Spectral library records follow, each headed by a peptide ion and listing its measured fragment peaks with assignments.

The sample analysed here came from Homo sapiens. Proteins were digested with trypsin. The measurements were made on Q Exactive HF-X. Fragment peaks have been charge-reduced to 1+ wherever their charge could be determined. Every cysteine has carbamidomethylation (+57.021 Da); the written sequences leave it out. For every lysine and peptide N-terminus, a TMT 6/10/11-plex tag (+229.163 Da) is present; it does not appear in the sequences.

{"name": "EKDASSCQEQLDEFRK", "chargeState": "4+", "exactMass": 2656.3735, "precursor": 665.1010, "peakList": [[101.071, 5, "imm Q"], [102.055, 3, "imm E"], [110.072, 7], [120.081, 3, "imm F"], [133.043, 2, "imm C(cam)"], [155.126, 1], [156.124, 1], [158.136, 1], [173.150, 3], [175.119, 3], [175.157, 2], [176.160, 3], [186.153, 2], [188.160, 2], [230.171, 37, "whole tag"], [245.077, 1], [248.182, 2], [258.109, 2], [274.188, 1], [322.188, 2], [331.219, 2, "a1"], [359.214, 4, "b1"], [367.746, 1], [376.277, 14, "y1"], [415.752, 1], [447.314, 1], [451.231, 2], [504.335, 2], [515.351, 3, "y2-NH3"], [518.803, 1, "y6++"], [532.378, 2, "y2"], [573.314, 1], [647.356, 2, "y8++"], [651.364, 4], [662.421, 3, "y3-NH3"], [674.373, 3], [676.382, 1], [677.383, 1], [679.447, 18, "y3"], [688.477, 2, "a2"], [716.472, 2, "b2"], [759.515, 3], [767.068, 1, "y15+++"], [791.462, 2, "y4-NH3"], [808.490, 27, "y4"], [831.500, 36, "b3"], [834.915, 2, "y11++"], [860.464, 1], [902.536, 4, "b4"], [906.491, 4, "y5-NH3"], [923.518, 3, "y5"], [952.600, 2], [961.574, 4, "a5"], [989.570, 7, "b5"], [1017.592, 2], [1019.576, 1, "y6-NH3"], [1036.603, 2, "y6"], [1048.607, 2, "a6"], [1058.591, 2, "b6-H2O"], [1063.499, 1], [1076.603, 8, "b6"], [1146.634, 2], [1163.057, 1], [1163.562, 3], [1164.660, 6, "y7"], [1208.638, 7, "a7"], [1218.622, 2, "b7-H2O"], [1236.633, 9, "b7"], [1253.661, 4], [1273.683, 2], [1336.695, 4, "a8"], [1364.691, 12, "b8"], [1404.737, 1, "y9-NH3"], [1421.762, 3, "y9"], [1465.743, 3, "a9"], [1491.761, 4], [1493.735, 14, "b9"], [1510.758, 3], [1581.792, 2, "y10"], [1593.799, 2, "a10"], [1621.796, 8, "b10"], [1692.776, 2], [1755.859, 4, "y12"], [1826.896, 11, "y13"], [1849.905, 7, "b12"], [1941.921, 2, "y14"], [2142.023, 2], [2282.115, 2, "b15"], [2300.130, 9], [2342.132, 12], [2347.154, 7], [2428.225, 5], [2439.243, 2], [2467.228, 2], [2482.244, 6], [2484.243, 10], [2500.263, 82], [2639.370, 7], [2657.383, 100, "precursor"], [3164.780, 3]]}
Est. probability: 99%